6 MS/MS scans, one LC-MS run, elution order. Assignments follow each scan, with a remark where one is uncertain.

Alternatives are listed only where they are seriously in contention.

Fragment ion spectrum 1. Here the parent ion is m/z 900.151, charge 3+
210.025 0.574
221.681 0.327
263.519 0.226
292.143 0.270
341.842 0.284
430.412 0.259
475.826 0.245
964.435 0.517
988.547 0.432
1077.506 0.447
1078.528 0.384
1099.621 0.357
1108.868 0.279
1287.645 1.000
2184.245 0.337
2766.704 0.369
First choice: QRLTALGSSGKPAAAPIIGGGSTESVDR selected as M+2
Estimated confidence: 0.60
Peaks accounted for: {"y10": 964.435, "y11": 1077.506, "b11": 1099.621, "y13": 1287.645}

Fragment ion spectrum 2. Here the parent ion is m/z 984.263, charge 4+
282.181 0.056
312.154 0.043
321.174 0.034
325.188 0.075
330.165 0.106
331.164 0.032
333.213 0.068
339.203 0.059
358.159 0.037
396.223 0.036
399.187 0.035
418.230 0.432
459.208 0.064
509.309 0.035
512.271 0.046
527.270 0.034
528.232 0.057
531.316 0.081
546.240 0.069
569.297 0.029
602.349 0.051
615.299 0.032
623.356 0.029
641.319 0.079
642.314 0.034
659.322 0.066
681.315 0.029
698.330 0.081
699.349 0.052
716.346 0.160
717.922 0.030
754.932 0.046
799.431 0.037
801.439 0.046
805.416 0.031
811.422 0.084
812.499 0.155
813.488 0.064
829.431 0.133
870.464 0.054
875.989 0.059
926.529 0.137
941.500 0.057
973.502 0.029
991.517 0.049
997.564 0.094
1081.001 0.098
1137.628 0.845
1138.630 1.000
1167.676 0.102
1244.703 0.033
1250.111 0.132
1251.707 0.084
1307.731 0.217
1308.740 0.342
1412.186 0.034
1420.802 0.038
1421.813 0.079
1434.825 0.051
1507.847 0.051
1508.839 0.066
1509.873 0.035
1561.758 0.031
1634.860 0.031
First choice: KTASMLSHYSQQQQQQQSAPVAAPAVGLANPLAIPSSK selected as M+1
Estimated confidence: 0.90
Organism: Leishmania tarentolae
Peaks accounted for: {"internal PLA": 282.181, "y3": 321.174, "internal NPL": 325.188, "internal APVA": 339.203, "internal LANP": 396.223, "y4": 418.230, "internal PAVGLA": 509.309, "y5": 531.316, "y6": 602.349, "y15 2+": 717.922, "y8": 812.499, "y9": 926.529, "y10": 997.564, "b19 2+": 1081.001, "y12": 1167.676, "b23 2+": 1250.111, "b27 2+": 1412.186, "y15": 1434.825}

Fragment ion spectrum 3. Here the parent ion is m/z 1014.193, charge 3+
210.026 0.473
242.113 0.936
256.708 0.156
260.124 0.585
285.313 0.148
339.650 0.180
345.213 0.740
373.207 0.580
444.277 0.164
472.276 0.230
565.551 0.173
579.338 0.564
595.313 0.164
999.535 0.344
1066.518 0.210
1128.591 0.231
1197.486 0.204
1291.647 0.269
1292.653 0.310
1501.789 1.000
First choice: TTGIVLDAGDGVTHTVPIYEGYSLPHAVR selected as M+2
Estimated confidence: 0.90
Organism: Leishmania tarentolae
Peaks accounted for: {"b3-H2O": 242.113, "b3": 260.124, "a4": 345.213, "b4": 373.207, "b5": 472.276, "y5": 579.338, "y9": 999.535, "y10": 1128.591, "y11": 1291.647, "y11 13C": 1292.653, "y13": 1501.789}

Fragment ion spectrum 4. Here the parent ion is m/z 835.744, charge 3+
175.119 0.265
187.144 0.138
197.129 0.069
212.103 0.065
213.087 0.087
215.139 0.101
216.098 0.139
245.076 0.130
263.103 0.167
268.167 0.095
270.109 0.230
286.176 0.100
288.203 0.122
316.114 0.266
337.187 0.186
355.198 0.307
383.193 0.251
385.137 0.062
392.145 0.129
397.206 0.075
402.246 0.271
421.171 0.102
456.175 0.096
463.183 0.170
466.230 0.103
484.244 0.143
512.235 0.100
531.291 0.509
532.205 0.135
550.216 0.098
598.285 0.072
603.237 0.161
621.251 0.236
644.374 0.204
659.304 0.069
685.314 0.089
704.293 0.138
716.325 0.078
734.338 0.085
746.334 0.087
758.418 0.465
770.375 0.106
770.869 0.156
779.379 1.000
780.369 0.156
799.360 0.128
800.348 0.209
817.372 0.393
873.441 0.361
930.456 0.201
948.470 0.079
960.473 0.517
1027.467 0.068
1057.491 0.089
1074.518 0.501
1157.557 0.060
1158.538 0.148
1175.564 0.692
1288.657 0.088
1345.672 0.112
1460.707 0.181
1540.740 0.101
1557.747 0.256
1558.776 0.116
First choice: SAFDEALTLPN[Deamidated]GITNSDNIENLR
Estimated confidence: 0.90
Organism: Leishmania tarentolae
Peaks accounted for: {"y1": 175.119, "internal LT-CO": 187.144, "internal LT-H2O": 197.129, "internal PN[Deamidated]": 213.087, "internal LT": 215.139, "internal TN": 216.098, "internal DE": 245.076, "internal FD": 263.103, "internal ALT-H2O": 268.167, "internal PN[Deamidated]G": 270.109, "internal ALT": 286.176, "y2": 288.203, "internal DEA": 316.114, "internal LPN[Deamidated]G": 383.193, "internal FDE": 392.145, "y3": 402.246, "b4": 421.171, "internal AFDE": 463.183, "internal PN[Deamidated]GIT": 484.244, "y4": 531.291, "b5-H2O": 532.205, "b5": 550.216, "internal PN[Deamidated]GITN": 598.285, "b6-H2O": 603.237, "b6": 621.251, "y5": 644.374, "b7-H2O": 716.325, "b7": 734.338, "y6": 758.418, "y14-H2O 2+": 770.375, "y14-NH3 2+": 770.869, "y14 2+": 779.379, "b8-H2O": 817.372, "y7": 873.441, "b9-H2O": 930.456, "b9": 948.470, "y8": 960.473, "y9-NH3": 1057.491, "y9": 1074.518, "y10-H2O": 1157.557, "y10-NH3": 1158.538, "y10": 1175.564, "y11": 1288.657, "y12": 1345.672, "y13": 1460.707, "y14-NH3": 1540.740, "y14": 1557.747}

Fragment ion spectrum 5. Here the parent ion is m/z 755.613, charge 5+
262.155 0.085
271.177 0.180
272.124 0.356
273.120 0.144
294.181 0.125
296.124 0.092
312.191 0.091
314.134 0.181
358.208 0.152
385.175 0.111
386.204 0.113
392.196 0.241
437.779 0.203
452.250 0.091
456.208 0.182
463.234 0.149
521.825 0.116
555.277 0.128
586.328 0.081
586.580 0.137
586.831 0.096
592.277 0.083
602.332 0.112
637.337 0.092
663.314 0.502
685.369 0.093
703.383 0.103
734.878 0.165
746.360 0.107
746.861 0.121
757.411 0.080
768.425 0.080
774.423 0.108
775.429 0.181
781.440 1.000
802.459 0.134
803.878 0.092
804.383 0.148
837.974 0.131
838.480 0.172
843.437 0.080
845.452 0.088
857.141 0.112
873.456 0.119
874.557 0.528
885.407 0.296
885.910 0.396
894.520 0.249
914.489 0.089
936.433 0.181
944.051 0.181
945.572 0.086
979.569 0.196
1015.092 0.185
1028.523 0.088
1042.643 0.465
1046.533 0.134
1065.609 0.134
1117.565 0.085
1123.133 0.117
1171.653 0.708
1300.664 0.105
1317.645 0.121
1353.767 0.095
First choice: AEAPFFPLTASAGGLPDTAAVLAHLSSHPAPYVVLRK selected as M+2
Estimated confidence: 0.99
Organism: Leishmania tarentolae
Peaks accounted for: {"b3": 272.124, "internal SAGG": 273.120, "internal PLT-H2O": 294.181, "internal PDT-H2O": 296.124, "internal PLT": 312.191, "internal PDT": 314.134, "internal PDTA": 385.175, "internal PFF": 392.196, "y7 2+": 437.779, "internal PDTAA": 456.208, "internal APFF": 463.234, "y9 2+": 521.825, "internal PDTAAV": 555.277, "internal PFFPL": 602.332, "b6": 663.314, "internal PFFPLT": 703.383, "y22 3+": 781.440, "y14 2+": 802.459, "y15 2+": 837.974, "y15 2+ 13C": 838.480, "a8": 845.452, "y25 3+": 857.141, "b8": 873.456, "y7": 874.557, "y16 2+": 894.520, "y17 2+": 944.051, "y18 2+": 979.569, "y19 2+": 1015.092, "y9": 1042.643, "y20 2+": 1065.609, "y21 2+": 1123.133, "y22 2+": 1171.653, "b14": 1317.645, "y12": 1353.767}

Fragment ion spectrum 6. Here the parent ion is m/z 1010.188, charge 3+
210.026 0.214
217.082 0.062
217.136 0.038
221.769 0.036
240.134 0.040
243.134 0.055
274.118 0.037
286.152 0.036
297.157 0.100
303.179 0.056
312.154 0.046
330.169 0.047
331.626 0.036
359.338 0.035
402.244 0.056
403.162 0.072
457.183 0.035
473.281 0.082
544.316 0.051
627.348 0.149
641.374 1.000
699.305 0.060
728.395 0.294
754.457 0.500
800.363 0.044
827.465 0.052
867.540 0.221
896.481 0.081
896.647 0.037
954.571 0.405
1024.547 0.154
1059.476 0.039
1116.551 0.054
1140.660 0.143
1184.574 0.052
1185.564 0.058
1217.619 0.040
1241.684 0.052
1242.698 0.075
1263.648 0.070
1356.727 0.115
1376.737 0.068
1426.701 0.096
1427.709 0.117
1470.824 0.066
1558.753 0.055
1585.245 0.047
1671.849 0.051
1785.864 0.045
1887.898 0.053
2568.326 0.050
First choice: RLEEVTPAQC[Carbamidomethyl]LEMLDTWSILPAAVQR selected as M+2
Estimated confidence: 0.99
Organism: Leishmania tarentolae
Peaks accounted for: {"internal DT": 217.082, "internal PAA": 240.134, "internal LE": 243.134, "internal WS": 274.118, "y2-NH3": 286.152, "internal PAQ": 297.157, "y2": 303.179, "internal EVT-H2O": 312.154, "internal EVT": 330.169, "y3": 402.244, "internal C[Carbamidomethyl]LE": 403.162, "internal PAQC[Carbamidomethyl]": 457.183, "y4": 473.281, "y5": 544.316, "b5": 627.348, "y6": 641.374, "b6": 728.395, "y7": 754.457, "y8": 867.540, "b8": 896.481, "y9": 954.571, "b9": 1024.547, "y10": 1140.660, "b10": 1184.574, "y11": 1241.684, "y11 13C": 1242.698, "y12": 1356.727, "b12": 1426.701, "b12 13C": 1427.709, "b15": 1785.864}

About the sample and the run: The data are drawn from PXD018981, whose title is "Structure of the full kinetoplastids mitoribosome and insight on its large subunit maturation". The study covers Leishmania tarentolae and Trypanosoma cruzi cruzi. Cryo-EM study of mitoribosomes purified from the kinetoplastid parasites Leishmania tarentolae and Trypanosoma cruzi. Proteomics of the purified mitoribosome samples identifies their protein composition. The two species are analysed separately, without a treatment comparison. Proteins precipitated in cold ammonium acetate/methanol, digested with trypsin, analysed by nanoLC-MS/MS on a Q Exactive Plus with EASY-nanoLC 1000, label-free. The protease used was trypsin. These are HCD spectra.